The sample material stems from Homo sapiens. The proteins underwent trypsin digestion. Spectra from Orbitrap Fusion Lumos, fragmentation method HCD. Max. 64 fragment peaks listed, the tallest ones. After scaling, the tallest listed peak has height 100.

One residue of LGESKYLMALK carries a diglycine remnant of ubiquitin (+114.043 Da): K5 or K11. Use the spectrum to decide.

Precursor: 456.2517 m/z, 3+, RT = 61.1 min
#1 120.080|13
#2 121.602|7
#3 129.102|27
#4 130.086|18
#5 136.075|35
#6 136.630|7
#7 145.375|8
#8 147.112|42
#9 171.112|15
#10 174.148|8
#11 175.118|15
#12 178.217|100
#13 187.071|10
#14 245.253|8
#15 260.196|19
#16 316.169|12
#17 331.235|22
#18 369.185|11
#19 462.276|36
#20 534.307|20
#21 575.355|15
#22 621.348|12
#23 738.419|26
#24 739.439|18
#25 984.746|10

The location is K5: LGESK[+114.0429]YLMALK. The modification must be on K5, not on K11, to fit y1 at 147.112, y4 at 462.276 and y6 at 738.419.

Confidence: confident, 99%
Fragment assignments: y1-H2O 129.102, y1-NH3 130.086, imm Y 136.075, y1 147.112, b2 171.112, internal GE 187.071, y2 260.196, internal LMA 316.169, y3 331.235, y4 462.276, y8^2+ 534.307, y5 575.355, y6 738.419